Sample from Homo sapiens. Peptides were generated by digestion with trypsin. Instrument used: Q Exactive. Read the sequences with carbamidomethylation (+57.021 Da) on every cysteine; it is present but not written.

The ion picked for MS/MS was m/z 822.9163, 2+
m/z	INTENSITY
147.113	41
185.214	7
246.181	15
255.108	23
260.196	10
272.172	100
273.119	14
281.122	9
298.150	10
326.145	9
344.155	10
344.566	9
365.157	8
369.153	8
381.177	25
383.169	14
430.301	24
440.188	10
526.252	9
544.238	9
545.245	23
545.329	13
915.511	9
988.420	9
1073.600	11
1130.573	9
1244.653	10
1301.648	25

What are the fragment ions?
147.113: y1+
246.181: y2+
255.108: b4-H2O+
273.119: b4+
326.145: b5-H2O+
344.155: b5+
383.169: b6-H2O+
430.301: y4+
440.188: b7-H2O+
545.329: y5+
915.511: y8+
1073.600: y10+
1244.653: y13+
1301.648: y14+

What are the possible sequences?
AGSGAGGGGSAEQLDALVK
Confidence in the match: confident